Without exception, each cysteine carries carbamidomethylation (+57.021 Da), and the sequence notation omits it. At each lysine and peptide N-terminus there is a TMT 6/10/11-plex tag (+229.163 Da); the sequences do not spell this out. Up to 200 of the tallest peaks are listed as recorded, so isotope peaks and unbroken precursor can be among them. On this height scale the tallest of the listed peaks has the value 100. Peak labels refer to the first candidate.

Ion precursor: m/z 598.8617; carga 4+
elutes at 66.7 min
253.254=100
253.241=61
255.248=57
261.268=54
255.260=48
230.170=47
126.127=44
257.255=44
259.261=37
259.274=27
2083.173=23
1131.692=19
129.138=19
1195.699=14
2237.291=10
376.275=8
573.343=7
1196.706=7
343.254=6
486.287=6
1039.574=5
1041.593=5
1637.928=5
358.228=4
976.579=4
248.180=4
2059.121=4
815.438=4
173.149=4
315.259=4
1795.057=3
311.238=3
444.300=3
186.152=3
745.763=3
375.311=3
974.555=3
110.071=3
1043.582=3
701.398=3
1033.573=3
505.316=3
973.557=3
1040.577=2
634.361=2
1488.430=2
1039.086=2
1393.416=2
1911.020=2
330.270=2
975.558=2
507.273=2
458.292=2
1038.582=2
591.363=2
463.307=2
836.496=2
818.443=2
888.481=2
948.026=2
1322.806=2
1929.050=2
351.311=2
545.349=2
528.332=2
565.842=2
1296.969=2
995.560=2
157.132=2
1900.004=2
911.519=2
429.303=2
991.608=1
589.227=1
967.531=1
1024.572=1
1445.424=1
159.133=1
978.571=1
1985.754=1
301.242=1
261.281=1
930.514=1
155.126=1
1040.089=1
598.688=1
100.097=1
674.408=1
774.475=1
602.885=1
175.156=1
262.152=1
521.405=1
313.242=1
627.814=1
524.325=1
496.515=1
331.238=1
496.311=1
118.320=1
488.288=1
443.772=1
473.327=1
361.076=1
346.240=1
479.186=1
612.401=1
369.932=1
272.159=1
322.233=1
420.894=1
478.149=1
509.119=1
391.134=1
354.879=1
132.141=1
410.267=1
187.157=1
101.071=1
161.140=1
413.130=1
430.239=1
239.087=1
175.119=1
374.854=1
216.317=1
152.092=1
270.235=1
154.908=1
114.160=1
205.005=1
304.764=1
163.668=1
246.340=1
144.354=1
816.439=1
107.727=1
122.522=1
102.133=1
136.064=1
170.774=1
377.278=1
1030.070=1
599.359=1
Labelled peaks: Imm-Q at 101.07, tag reporter at 126.13, tag reporter at 129.14, intact tag at 230.17, a1 at 315.26, b1 at 343.25, y1 at 376.28, y1 isotope at 377.28, b2 at 444.30, y2-NH3 at 488.29, y4++ at 496.31, y2 at 505.32, a3 at 545.35, b3 at 573.34, y3 at 634.36, b4 at 701.40, b5 at 815.44, b5 isotope at 816.44, y4 at 991.61, precursor++ at 1196.71
Possible sequences:
1) LTEQNTQKKEEK (good)
Precursor mass error: +1.3 ppm
Explained intensity: 19%
Bonds covered: 9 of 11
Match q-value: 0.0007
Protein: Plasminogen activator inhibitor 1 RNA-binding protein (MGAL_10B089879, A0A8B6ER32)
Residues: 66-77
Protein's organism: Mytilus galloprovincialis
Measured neutral mass: 2391.418 Da
Residues the ladder does not order: T6-K8

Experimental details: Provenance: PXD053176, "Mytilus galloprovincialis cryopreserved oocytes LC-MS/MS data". The sample was prepared from Mytilus galloprovincialis. Sample conditions: material: oocytes; multiplexed conditions: seawater control, DMSO 1.5 M, ethylene glycol 1.5 M, each cryoprotectant with flash freezing or monitored slow freezing; fraction: 5. The proteins had been digested by trypsin. Instrument | LTQ Orbitrap Elite.